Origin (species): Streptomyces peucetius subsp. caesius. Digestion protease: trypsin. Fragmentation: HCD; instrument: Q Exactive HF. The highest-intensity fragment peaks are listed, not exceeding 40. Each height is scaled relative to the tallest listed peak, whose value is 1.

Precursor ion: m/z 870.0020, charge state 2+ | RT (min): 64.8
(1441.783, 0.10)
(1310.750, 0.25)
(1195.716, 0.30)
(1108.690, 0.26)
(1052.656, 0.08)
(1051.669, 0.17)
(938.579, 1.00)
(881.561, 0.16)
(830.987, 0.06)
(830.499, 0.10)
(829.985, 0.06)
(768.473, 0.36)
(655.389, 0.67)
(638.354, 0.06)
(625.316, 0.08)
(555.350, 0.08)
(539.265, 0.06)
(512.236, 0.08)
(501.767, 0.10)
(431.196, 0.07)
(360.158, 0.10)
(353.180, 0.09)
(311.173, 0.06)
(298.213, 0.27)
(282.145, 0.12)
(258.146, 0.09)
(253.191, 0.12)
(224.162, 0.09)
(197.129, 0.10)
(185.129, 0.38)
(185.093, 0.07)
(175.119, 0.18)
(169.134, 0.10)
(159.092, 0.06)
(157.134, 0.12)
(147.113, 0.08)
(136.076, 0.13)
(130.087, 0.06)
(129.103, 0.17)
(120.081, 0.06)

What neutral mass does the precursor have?
The m/z less the proton mass (1.00728), all multiplied by 2, is 1737.989 Da.

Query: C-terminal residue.
R (arginine).

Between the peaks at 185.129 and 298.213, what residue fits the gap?
A difference of 113.084 is observed; it matches leucine or isoleucine (L/I), residue mass 113.084.

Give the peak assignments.
157.134  a2
175.119  y1
185.129  b2
258.146  int(SGI)
298.213  b3
311.173  int(PAAA)
360.158  int(LMD)
431.196  int(ALMD)
655.389  y7
768.473  y8
881.561  y9
938.579  y10
1051.669  y11
1108.690  y12
1195.716  y13
1310.750  y14
1441.783  y15

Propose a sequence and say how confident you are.
IALMDSGIGLLPAAAAVR (prob. 99%)

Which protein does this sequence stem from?
Aspartate/glutamate racemase family protein (OGH68_04045, A0ABY6IKG0), residues 3 to 20.